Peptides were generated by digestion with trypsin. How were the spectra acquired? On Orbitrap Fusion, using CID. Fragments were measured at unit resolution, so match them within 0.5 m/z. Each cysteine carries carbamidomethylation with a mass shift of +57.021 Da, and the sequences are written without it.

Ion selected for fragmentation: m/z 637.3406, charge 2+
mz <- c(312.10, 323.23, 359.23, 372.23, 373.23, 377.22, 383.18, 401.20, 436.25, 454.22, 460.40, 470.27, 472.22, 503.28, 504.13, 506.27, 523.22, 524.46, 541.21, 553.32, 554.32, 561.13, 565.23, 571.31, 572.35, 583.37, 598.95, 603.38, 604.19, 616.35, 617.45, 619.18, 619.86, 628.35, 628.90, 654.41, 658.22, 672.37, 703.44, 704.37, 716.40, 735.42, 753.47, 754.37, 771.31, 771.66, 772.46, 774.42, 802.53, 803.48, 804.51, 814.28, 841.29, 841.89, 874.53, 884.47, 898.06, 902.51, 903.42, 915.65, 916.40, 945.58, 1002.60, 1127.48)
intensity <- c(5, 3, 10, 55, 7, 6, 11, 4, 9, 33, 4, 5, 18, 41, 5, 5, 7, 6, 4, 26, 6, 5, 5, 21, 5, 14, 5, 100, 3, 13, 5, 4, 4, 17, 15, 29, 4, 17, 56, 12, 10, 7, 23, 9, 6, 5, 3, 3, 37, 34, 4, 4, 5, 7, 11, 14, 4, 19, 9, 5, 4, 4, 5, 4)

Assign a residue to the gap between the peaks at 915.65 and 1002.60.
Difference 86.95, in line with serine (S) (residue mass 87.03).

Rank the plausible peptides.
EAASLVSLMPGAK
Confidence: 0.99

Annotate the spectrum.
* 359.23 = b4
* 372.23 = y4
* 373.23 = y4 M+1
* 454.22 = b5-18
* 472.22 = b5
* 503.28 = y5
* 504.13 = y5 M+1
* 553.32 = b6-18
* 554.32 = b6-18 M+1
* 571.31 = b6
* 572.35 = b6 M+1
* 616.35 = y6
* 617.45 = y6 M+1
* 628.35 = p-18(2+)
* 658.22 = b7
* 703.44 = y7
* 704.37 = y7 M+1
* 753.47 = b8-18
* 754.37 = b8-18 M+1
* 771.31 = b8
* 802.53 = y8
* 874.53 = a9
* 884.47 = b9-18
* 902.51 = b9
* 903.42 = b9 M+1
* 915.65 = y9
* 1002.60 = y10

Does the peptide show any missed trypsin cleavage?
No site was missed.

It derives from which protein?
superoxide dismutase (AB1Y20_003092, A0AB34JCU8), residues 123 to 135.

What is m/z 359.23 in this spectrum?
The peak at m/z 359.23 is assigned to b4, which represents the first 4 residues (EAAS), charge 1+.

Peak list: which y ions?
y4, y5, y6, y7, y8, y9 and y10.